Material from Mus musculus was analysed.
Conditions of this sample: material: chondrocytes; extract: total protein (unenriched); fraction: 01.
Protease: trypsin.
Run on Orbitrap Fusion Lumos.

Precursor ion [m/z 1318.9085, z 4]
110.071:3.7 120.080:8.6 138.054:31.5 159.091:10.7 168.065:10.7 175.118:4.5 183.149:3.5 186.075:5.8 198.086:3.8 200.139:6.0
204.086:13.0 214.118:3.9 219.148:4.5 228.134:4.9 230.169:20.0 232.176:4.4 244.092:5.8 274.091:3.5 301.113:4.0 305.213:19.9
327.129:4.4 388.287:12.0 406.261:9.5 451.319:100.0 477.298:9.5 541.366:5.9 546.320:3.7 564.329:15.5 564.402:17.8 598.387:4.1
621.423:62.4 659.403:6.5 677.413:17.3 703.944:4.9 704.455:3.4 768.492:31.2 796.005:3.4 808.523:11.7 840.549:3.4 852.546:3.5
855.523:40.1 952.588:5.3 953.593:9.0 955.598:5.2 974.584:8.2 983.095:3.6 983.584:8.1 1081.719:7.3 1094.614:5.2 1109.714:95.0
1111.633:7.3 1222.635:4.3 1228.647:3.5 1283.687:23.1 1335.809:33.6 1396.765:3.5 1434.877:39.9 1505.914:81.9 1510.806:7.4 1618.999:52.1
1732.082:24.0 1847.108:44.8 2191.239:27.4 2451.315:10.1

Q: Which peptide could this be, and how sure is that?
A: {"[+304.2071]-TASIK[+304.2071]PEVALLDTQDMENM[+15.9949]SDDDGWEFVNLGDQQSFGIK[+304.2071]": 0.85, "[+304.2071]-TASIK[+304.2071]PEVALLDTQDM[+15.9949]ENMSDDDGWEFVNLGDQQSFGIK[+304.2071]": 0.15}
Localization is not certain.

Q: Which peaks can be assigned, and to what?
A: 451.319 = y1, 1109.714 = b5, 1505.914 = b9, 621.423 = y3, 1618.999 = b10, 1847.108 = b12, 855.523 = y5, 1434.877 = b8, 1335.809 = b7, 768.492 = y4, 2191.239 = b15, 1732.082 = b11, 1283.687 = y9, 305.213 = tag ion, 564.402 = y2, 677.413 = b4, 564.329 = b3, 159.091 = imm(W), 2451.315 = b17, 477.298 = b2, 406.261 = b1, 120.080 = imm(F), 974.584 = b13^2, 983.584 = y6, 1510.806 = y11, 1111.633 = y7, 1081.719 = a5, 659.403 = b4-H2O, 200.139 = int. NL-CO, 244.092 = int. QD, 1094.614 = y7-NH3, 228.134 = int. NL, 301.113 = int. GDQ, 214.118 = int. VN, 546.320 = b3-H2O, 1396.765 = y10